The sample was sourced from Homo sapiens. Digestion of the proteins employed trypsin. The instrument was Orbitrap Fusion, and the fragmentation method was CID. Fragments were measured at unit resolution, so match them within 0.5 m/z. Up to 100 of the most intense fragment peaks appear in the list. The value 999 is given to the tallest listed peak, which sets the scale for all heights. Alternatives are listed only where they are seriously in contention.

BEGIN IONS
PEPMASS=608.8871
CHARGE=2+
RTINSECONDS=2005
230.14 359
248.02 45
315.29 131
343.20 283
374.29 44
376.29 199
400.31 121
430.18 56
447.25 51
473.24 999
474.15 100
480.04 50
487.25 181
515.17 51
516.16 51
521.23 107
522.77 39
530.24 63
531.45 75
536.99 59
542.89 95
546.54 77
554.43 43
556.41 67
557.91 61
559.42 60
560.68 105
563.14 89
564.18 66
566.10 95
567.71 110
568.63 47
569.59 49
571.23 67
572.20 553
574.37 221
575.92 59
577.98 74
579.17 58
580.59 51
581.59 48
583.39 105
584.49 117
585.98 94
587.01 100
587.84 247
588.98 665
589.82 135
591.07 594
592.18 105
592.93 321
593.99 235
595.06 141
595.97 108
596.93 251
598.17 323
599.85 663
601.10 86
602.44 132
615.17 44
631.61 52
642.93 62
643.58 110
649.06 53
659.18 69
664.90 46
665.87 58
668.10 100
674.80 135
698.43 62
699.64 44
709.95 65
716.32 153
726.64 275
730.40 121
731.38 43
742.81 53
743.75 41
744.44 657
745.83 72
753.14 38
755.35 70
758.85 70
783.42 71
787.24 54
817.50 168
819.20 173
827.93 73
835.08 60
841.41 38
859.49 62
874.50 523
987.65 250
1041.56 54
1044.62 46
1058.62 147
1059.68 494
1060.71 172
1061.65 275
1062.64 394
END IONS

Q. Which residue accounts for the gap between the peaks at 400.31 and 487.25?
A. With a residue mass of 87.03, serine (S) matches the gap of 86.94.

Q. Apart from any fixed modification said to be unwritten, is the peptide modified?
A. Yes, namely a TMT 6/10/11-plex tag on the N-terminus, acetylation on K5 and a TMT 6/10/11-plex tag on K7.

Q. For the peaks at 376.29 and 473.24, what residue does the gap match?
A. Observed 96.95, residue mass 97.05, matched to proline (P).

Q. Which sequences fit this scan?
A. [TMT6plex]-LGSSK[Acetyl]PK[TMT6plex] (99%)

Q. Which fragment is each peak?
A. y1 = 376.29; y2 = 473.24; y4 = 730.40; y5 = 817.50; y6 = 874.50; b1 = 343.20; b2 = 400.31; b3 = 487.25; b4 = 574.37; b5 = 744.44; b6 = 841.41; b4-H2O = 556.41; a1 = 315.29; p-H2O++ = 599.85; y2 iso1 = 474.15; y4 iso1 = 731.38

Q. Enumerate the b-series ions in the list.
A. b1, b2, b3, b4, b5 and b6.

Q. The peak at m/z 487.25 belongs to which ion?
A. m/z 487.25 = b3; the first 3 residues (LGS), charge 1+.

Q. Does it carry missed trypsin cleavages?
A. The peptide contains none.